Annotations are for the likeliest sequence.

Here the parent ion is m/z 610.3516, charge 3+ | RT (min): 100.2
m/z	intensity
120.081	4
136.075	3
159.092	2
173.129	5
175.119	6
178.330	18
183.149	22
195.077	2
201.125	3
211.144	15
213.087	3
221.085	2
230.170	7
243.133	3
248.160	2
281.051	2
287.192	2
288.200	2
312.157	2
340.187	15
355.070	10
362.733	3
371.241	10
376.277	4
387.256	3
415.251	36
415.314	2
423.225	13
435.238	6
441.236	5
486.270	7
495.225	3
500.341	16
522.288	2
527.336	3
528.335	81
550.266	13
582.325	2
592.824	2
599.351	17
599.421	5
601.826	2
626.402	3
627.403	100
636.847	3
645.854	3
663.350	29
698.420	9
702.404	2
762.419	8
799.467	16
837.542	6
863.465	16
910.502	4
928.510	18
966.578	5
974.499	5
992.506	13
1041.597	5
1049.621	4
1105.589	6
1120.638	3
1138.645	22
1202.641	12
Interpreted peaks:
| m/z | ion |
|---|---|
| 175.119 | y_1 +R |
| 288.200 | y_2 +L |
| 435.238 | y_3 +M(+15.99) |
| 550.266 | y_4 +D |
| 663.350 | y_5 +L |
| 762.419 | y_6 +V |
| 863.465 | y_7 +T |
| 992.506 | y_8 +E |
| 1105.589 | y_9 +L |
| 1202.641 | y_10 +P |
| 601.826 | y_10++ |
| 287.192 | b_1 +(+229.16)-G |
| 415.251 | b_2 +Q |
| 528.335 | b_3 +L |
| 627.403 | b_4 +V |
| 837.542 | b_6 +PL |
| 966.578 | b_7 +E |
| 371.241 | y_3-CH4SO |
| 486.270 | y_4-CH4SO |
| 599.351 | y_5-CH4SO |
| 698.420 | y_6-CH4SO |
| 799.467 | y_7-CH4SO |
| 928.510 | y_8-CH4SO |
| 974.499 | y_8-H2O |
| 1041.597 | y_9-CH4SO |
| 1138.645 | y_10-CH4SO |
| 592.824 | y_10-H2O++ |
| 1049.621 | b_8-H2O |
| 387.256 | a_2 |
| 500.341 | a_3 |
| 173.129 | int TV-CO |
| 183.149 | int PL-CO |
| 201.125 | int TV |
| 211.144 | int PL |
| 243.133 | int LE |
| 340.187 | int PLE |
| 441.236 | int PLET |
| 230.170 | tag ion |
Assignment: (+229.16)-GQLVPLETVLDM(+15.99)LR
Chance of being right: 0.99
Next best: nothing close
Mods: a TMT 6/10/11-plex tag on the N-terminus and oxidation on M12; Chemical formula: C78[13C]4H142N19[15N]O24S; Monoisotopic mass: 1828.0331 Da; Precursor error: -0.1 ppm; Explained intensity: 84%; Bonds covered: 13 of 13; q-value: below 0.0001; Protein match: Adenylate kinase isoenzyme 1 (AK1, P00568); Residues: 64-77; Species: Homo sapiens; Precursor neutral mass: 1828.033 Da; Residues the ladder does not order: none

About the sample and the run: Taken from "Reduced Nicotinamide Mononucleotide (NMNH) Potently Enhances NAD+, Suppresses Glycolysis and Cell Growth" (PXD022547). The material is from Homo sapiens. The sample: material: cultured cells. The peptides come from proteins digested with trypsin. MS/MS on Orbitrap Fusion Lumos, fragmentation by HCD.